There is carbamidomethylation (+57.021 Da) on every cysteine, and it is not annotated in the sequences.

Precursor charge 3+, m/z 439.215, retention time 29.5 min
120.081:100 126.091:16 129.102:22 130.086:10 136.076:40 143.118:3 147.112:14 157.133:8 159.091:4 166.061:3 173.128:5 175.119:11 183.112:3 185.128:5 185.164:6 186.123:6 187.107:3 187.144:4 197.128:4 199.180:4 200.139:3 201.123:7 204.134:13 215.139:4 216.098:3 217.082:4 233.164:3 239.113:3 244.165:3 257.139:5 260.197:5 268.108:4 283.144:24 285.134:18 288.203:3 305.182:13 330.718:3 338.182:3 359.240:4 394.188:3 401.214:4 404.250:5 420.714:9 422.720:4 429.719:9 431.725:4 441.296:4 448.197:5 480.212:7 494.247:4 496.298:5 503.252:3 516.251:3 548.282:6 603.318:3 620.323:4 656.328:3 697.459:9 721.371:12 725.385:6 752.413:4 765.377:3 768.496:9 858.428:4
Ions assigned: y1 at 147.112; y2 at 204.134; y3 at 305.182; y4 at 404.250; y6 at 620.323; y7 at 721.371; y8 at 858.428; y8²⁺ at 429.719; y9²⁺ at 503.252; y1-H2O at 129.102; y1-NH3 at 130.086; y2-H2O at 186.123; y2-NH3 at 187.107; y8-H2O²⁺ at 420.714; y9-H2O²⁺ at 494.247; a2 at 283.144; int VT-CO at 173.128; int VT-H2O at 183.112; int VT at 201.123; int TD at 217.082; int HT at 239.113; int FH-CO at 257.139; int FH at 285.134; int YFH at 448.197; immonium F at 120.081; immonium Y at 136.076
Ranked matches:
* FYFHTTDVTGK	confident
PTMs: none
Bond coverage: 8 of 10
Residues the ladder does not order: F1-Y2, T6-D7

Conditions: The protease here was trypsin. The instrument was Orbitrap Fusion, and the fragmentation method was HCD.